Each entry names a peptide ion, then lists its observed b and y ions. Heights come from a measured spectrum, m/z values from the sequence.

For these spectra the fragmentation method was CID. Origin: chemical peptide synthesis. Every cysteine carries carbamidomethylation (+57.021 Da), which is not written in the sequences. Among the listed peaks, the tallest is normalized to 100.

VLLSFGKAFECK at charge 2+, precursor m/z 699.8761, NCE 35
[
• 213.160 (7) [b(2)]
• 307.143 (25) [y(2)]
• 326.244 (4) [b(3)]
• 373.234 (1) [b(7)++]
• 391.697 (1) [y(6)++]
• 413.276 (3) [b(4)]
• 420.208 (2) [y(7)++]
• 436.186 (4) [y(3)]
• 482.287 (1) [b(9)++]
• 493.742 (6) [y(8)++]
• 537.258 (31) [y(9)++]
• 546.808 (1) [b(10)++]
• 560.344 (3) [b(5)]
• 583.254 (15) [y(4)]
• 593.800 (100) [y(10)++]
• 617.366 (2) [b(6)]
• 650.342 (29) [y(11)++]
• 654.292 (30) [y(5)]
• 745.461 (4) [b(7)]
• 782.387 (8) [y(6)]
• 816.498 (10) [b(8)]
• 839.408 (45) [y(7)]
• 963.566 (9) [b(9)]
• 986.476 (30) [y(8)]
• 1073.508 (48) [y(9)]
• 1092.609 (31) [b(10)]
• 1186.593 (26) [y(10)]
• 1252.639 (6) [b(11)]
• 1299.677 (1) [y(11)]
]

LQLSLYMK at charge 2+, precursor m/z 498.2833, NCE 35
[
• 147.113 (3) [y(1)]
• 242.150 (38) [b(2)]
• 278.153 (7) [y(2)]
• 321.170 (1) [y(5)++]
• 355.234 (11) [b(3)]
• 377.712 (6) [y(6)++]
• 441.217 (11) [y(3)]
• 441.741 (11) [y(7)++]
• 442.266 (8) [b(4)]
• 554.301 (3) [y(4)]
• 555.350 (3) [b(5)]
• 641.333 (24) [y(5)]
• 718.413 (32) [b(6)]
• 754.417 (100) [y(6)]
• 849.454 (4) [b(7)]
• 882.475 (5) [y(7)]
]

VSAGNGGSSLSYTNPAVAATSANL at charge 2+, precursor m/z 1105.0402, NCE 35
[
• 404.214 (3) [y(4)]
• 429.209 (4) [b(5)]
• 505.262 (6) [y(5)]
• 543.252 (3) [b(7)]
• 576.299 (6) [y(6)]
• 630.284 (26) [b(8)]
• 647.336 (21) [y(7)]
• 746.404 (5) [y(8)]
• 830.400 (28) [b(10)]
• 914.494 (25) [y(10)]
• 917.432 (8) [b(11)]
• 1028.537 (10) [y(11)]
• 1080.496 (17) [b(12)]
• 1181.543 (11) [b(13)]
• 1292.648 (7) [y(13)]
• 1295.586 (51) [b(14)]
• 1379.680 (14) [y(14)]
• 1463.676 (10) [b(16)]
• 1562.745 (100) [b(17)]
• 1579.796 (2) [y(16)]
• 1633.782 (54) [b(18)]
• 1666.828 (1) [y(17)]
• 1704.819 (3) [b(19)]
• 1780.871 (4) [y(19)]
• 1951.936 (3) [y(21)]
]

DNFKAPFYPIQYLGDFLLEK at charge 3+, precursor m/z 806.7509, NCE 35
[
• 230.077 (1) [b(2)]
• 253.124 (1) [b(4)++]
• 276.155 (8) [y(2)]
• 325.200 (1) [y(5)++]
• 377.146 (4) [b(3)]
• 389.239 (11) [y(3)]
• 410.703 (1) [b(7)++]
• 411.224 (1) [y(7)++]
• 492.235 (3) [b(8)++]
• 502.324 (8) [y(4)]
• 505.241 (5) [b(4)]
• 540.761 (21) [b(9)++]
• 549.297 (3) [y(9)++]
• 576.278 (11) [b(5)]
• 597.303 (15) [b(10)++]
• 613.327 (15) [y(10)++]
• 649.392 (10) [y(5)]
• 661.332 (21) [b(11)++]
• 673.330 (3) [b(6)]
• 718.395 (90) [y(12)++]
• 742.864 (33) [b(12)++]
• 764.419 (23) [y(6)]
• 799.406 (24) [b(13)++]
• 799.927 (24) [y(13)++]
• 820.399 (9) [b(7)]
• 821.440 (100) [y(7)]
• 827.917 (8) [b(14)++]
• 873.461 (4) [y(14)++]
• 885.430 (8) [b(15)++]
• 921.987 (16) [y(15)++]
• 934.524 (30) [y(8)]
• 958.965 (8) [b(16)++]
• 983.462 (58) [b(8)]
• 1072.049 (37) [b(18)++]
• 1080.515 (4) [b(9)]
• 1095.088 (8) [y(18)++]
• 1097.588 (33) [y(9)]
• 1152.109 (1) [y(19)++]
• 1193.599 (8) [b(10)]
• 1225.646 (22) [y(10)]
• 1321.658 (3) [b(11)]
• 1338.730 (3) [y(11)]
• 1435.783 (4) [y(12)]
• 1484.721 (2) [b(12)]
• 1598.846 (1) [y(13)]
]

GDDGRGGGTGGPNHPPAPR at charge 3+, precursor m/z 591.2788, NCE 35
[
• 172.108 (1) [y(3)++]
• 173.056 (1) [b(2)]
• 175.119 (1) [y(1)]
• 220.634 (1) [y(4)++]
• 251.106 (1) [b(5)++]
• 269.161 (24) [y(5)++]
• 272.172 (2) [y(2)]
• 288.083 (1) [b(3)]
• 336.638 (1) [b(8)++]
• 337.690 (5) [y(6)++]
• 343.209 (2) [y(3)]
• 345.104 (1) [b(4)]
• 387.162 (2) [b(9)++]
• 394.712 (1) [y(7)++]
• 415.673 (1) [b(10)++]
• 440.262 (22) [y(4)]
• 443.238 (7) [y(8)++]
• 471.749 (5) [y(9)++]
• 492.710 (4) [b(12)++]
• 500.260 (3) [y(10)++]
• 501.205 (5) [b(5)]
• 537.314 (100) [y(5)]
• 549.732 (3) [b(13)++]
• 550.783 (4) [y(11)++]
• 558.227 (2) [b(6)]
• 579.294 (46) [y(12)++]
• 607.805 (2) [y(13)++]
• 615.248 (2) [b(7)]
• 618.261 (49) [b(14)++]
• 636.316 (6) [y(14)++]
• 666.787 (7) [b(15)++]
• 672.270 (2) [b(8)]
• 674.373 (6) [y(6)]
• 714.366 (1) [y(15)++]
• 715.314 (2) [b(16)++]
• 750.832 (9) [b(17)++]
• 773.317 (2) [b(9)]
• 788.416 (2) [y(7)]
• 799.359 (2) [b(18)++]
• 800.390 (1) [y(17)++]
• 830.339 (4) [b(10)]
• 885.469 (2) [y(8)]
• 887.360 (8) [b(11)]
• 942.490 (1) [y(9)]
• 984.413 (1) [b(12)]
• 999.512 (1) [y(10)]
• 1098.456 (12) [b(13)]
• 1100.560 (2) [y(11)]
• 1235.515 (6) [b(14)]
]

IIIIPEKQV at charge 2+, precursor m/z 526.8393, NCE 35
[
• 227.175 (29) [b(2)]
• 246.145 (1) [y(2)]
• 300.671 (2) [y(5)++]
• 340.259 (41) [b(3)]
• 357.213 (1) [y(6)++]
• 374.240 (1) [y(3)]
• 404.271 (1) [b(7)++]
• 413.755 (4) [y(7)++]
• 453.344 (42) [b(4)]
• 468.300 (18) [b(8)++]
• 470.297 (1) [y(8)++]
• 503.282 (3) [y(4)]
• 550.396 (1) [b(5)]
• 600.335 (100) [y(5)]
• 679.439 (1) [b(6)]
• 713.419 (23) [y(6)]
• 807.534 (6) [b(7)]
• 826.503 (49) [y(7)]
• 935.592 (13) [b(8)]
• 939.587 (1) [y(8)]
]

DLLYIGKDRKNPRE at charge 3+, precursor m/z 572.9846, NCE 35
[
• 201.111 (22) [y(3)++]
• 229.118 (16) [b(2)]
• 258.132 (1) [y(4)++]
• 304.162 (1) [y(2)]
• 322.180 (1) [y(5)++]
• 342.202 (13) [b(3)]
• 400.230 (14) [y(6)++]
• 401.214 (2) [y(3)]
• 402.237 (1) [b(7)++]
• 457.744 (5) [y(7)++]
• 459.750 (10) [b(8)++]
• 505.266 (7) [b(4)]
• 515.257 (4) [y(4)]
• 521.791 (5) [y(8)++]
• 537.801 (5) [b(9)++]
• 550.302 (65) [y(9)++]
• 601.848 (1) [b(10)++]
• 606.844 (48) [y(10)++]
• 618.350 (2) [b(5)]
• 643.352 (3) [y(5)]
• 658.870 (2) [b(11)++]
• 675.371 (1) [b(6)]
• 688.376 (82) [y(11)++]
• 707.396 (1) [b(12)++]
• 744.918 (100) [y(12)++]
• 785.447 (3) [b(13)++]
• 799.453 (2) [y(6)]
• 801.460 (1) [y(13)++]
• 803.466 (1) [b(7)]
• 914.480 (1) [y(7)]
• 918.493 (3) [b(8)]
• 1074.594 (1) [b(9)]
• 1099.597 (1) [y(9)]
]